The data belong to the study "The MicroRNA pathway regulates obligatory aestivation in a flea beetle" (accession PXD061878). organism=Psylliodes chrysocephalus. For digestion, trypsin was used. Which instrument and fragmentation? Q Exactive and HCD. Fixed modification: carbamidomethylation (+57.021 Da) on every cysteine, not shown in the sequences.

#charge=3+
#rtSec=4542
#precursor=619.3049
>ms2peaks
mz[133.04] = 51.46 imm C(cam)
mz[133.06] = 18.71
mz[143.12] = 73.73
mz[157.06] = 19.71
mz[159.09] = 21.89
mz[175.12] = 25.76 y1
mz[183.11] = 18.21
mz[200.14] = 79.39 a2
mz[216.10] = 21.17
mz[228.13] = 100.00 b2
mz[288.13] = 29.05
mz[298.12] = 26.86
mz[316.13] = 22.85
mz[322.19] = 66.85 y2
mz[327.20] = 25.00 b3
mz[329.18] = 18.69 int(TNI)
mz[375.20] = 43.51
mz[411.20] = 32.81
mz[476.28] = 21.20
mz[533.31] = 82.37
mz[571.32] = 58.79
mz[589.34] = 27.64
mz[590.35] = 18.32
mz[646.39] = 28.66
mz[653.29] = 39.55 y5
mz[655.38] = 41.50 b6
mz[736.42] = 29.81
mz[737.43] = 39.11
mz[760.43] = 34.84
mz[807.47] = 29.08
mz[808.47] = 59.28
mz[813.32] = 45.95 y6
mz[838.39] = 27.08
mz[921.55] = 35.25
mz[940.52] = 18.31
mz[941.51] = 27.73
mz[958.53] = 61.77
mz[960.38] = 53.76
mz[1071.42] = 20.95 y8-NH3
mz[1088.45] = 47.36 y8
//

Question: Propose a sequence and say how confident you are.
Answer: NLVTNIIQFCSEDFR (prob. 0.99)

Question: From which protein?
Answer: Uncharacterized protein (PSYICH_LOCUS9438, A0A9P0GGM8), residues 237 to 251.

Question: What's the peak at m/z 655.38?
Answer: Peak at m/z 655.38, assigned b6: the first 6 residues (NLVTNI), charge 1+.